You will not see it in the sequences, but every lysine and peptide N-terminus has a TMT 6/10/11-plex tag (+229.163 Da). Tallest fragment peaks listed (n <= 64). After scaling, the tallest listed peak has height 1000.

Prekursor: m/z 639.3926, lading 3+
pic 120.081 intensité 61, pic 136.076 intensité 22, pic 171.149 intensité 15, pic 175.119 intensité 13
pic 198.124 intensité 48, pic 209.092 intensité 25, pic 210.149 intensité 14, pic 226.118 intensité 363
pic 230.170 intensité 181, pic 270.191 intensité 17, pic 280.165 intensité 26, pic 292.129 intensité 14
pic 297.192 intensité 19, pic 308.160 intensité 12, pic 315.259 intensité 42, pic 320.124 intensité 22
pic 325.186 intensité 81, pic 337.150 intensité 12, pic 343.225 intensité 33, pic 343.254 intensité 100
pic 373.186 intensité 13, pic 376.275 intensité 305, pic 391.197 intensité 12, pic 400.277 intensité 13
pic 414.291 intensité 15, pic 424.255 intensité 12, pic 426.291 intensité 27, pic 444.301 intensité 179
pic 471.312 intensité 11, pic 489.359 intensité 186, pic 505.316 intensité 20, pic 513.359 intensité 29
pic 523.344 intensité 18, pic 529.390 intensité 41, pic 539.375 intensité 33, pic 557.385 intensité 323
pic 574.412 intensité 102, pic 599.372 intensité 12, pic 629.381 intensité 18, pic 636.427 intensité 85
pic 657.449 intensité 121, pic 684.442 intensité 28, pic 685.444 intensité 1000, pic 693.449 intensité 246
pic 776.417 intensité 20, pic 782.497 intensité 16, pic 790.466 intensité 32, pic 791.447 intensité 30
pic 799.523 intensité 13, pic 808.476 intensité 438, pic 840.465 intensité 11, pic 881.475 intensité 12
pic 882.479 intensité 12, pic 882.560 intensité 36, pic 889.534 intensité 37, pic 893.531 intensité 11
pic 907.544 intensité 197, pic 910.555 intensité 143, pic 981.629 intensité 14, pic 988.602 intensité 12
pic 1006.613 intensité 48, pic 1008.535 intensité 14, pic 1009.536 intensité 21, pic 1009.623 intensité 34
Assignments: 376.275 y1 | 489.359 y2 | 636.427 y3 | 693.449 y4 | 808.476 y5 | 907.544 y6 | 1006.613 y7 | 343.254 b1 | 444.301 b2 | 557.385 b3 | 685.444 b4 | 782.497 b5 | 910.555 b6 | 1009.623 b7 | 790.466 y5-H2O | 791.447 y5-NH3 | 889.534 y6-H2O | 988.602 y7-H2O | 426.291 b2-H2O | 539.375 b3-H2O | 893.531 b6-NH3 | 315.259 a1 | 529.390 a3 | 657.449 a4 | 882.560 a6 | 981.629 a7 | 198.124 QP-CO internal | 226.118 QP internal | 320.124 DGF internal | 325.186 PQV internal | 424.255 PQVV internal | 120.081 Imm-F | 230.170 intact tag
Best candidate: ITLQPQVVDGFLK
Confidence in the match: firm, 99%
Competing matches: none
PTMs: only the fixed ones | Precursor mass error: +0.6 ppm | Intensity explained: 88% | Bond coverage: 12 of 12 | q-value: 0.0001 | Source protein: LD37516p (Dmel\CG11771, Q9VC06) | Protein's organism: Drosophila melanogaster | Measured neutral mass: 1915.156 Da

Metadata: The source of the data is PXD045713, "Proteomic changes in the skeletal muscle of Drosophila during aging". Taxon: Drosophila melanogaster. Recorded for this sample: run type: fraction series; strain: w1118; material: thorax (skeletal muscle), male; mixed conditions: age 1 week and 8 weeks; fraction: 6. The digesting enzyme was trypsin. The instrument in this experiment was Orbitrap Fusion; ions were fragmented by HCD.